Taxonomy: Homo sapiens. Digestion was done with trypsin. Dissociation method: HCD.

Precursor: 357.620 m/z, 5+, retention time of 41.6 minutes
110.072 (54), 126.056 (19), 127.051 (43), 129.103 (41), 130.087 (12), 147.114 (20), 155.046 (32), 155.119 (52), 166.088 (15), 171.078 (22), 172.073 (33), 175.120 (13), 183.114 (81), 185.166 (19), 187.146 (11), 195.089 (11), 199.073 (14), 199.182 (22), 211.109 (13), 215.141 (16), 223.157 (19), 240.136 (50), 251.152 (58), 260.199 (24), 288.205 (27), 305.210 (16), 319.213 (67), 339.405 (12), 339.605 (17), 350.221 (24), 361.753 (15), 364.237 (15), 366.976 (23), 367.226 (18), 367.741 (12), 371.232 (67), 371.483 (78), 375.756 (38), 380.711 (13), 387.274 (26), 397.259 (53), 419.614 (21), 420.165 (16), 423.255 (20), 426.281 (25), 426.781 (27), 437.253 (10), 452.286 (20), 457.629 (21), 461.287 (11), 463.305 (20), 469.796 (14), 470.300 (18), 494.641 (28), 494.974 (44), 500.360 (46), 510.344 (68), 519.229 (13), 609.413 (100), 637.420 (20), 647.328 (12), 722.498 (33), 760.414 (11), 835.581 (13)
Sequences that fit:
1) GNIENGHVKLIVIHLK (almost certain)
Modified residues: none
Theoretical neutral mass: 1783.0468 Da
Intensity explained: 34%
Protein: F-box only protein 15 (FBXO15, Q8NCQ5)
Measured neutral mass: 1783.064 Da
Stretches of unproven order: G1-N2, I3-E4, G6-K9
Peak labels: 147.114 = y1 +K, 260.199 = y2 +L, 397.259 = y3 +H, 510.344 = y4 +I, 609.413 = y5 +V, 305.210 = y5^2, 722.498 = y6 +I, 361.753 = y6^2, 835.581 = y7 +L, 419.614 = y11^3, 457.629 = y12^3 +N, 172.073 = b2 +GN, 129.103 = y1-18, 130.087 = y1-17, 155.046 = b2-17, 350.221 = internal-VIH, 364.237 = internal-IHL, 463.305 = internal-IVIH, 110.072 = imm H